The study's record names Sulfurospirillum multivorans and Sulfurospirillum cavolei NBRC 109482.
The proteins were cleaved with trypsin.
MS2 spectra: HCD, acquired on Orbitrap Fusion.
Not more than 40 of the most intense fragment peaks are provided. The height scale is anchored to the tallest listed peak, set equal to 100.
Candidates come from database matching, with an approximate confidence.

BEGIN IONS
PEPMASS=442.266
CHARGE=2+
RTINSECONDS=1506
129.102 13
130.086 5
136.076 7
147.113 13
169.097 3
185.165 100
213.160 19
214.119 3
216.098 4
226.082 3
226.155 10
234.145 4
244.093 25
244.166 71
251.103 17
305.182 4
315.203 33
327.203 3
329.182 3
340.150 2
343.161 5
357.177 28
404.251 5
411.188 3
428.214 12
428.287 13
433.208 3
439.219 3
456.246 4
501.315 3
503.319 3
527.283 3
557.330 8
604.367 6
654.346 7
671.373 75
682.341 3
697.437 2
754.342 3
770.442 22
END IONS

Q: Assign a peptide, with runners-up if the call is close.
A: LVNEIAPK
Probability correct: 0.99
Lower-ranked matches: none close

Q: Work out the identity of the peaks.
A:
y1-H2O 129.102
y1-NH3 130.086
y1 147.113
internal AP 169.097
a2 185.165
b2 213.160
internal VN 214.119
internal NE-CO 216.098
internal NE-H2O 226.082
y2-H2O 226.155
internal NE 244.093
y2 244.166
y3 315.203
b3 327.203
internal VNE 343.161
internal NEI 357.177
internal NEIA 428.214
y4 428.287
b4-NH3 439.219
b4 456.246
y5 557.330
y6-NH3 654.346
y6 671.373
y7 770.442

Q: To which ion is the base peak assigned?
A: The annotation at m/z 185.165 is a2, which stands for the first 2 residues (LV), charge 1+, minus CO.

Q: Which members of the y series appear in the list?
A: y1, y2, y3, y4, y5, y6 and y7.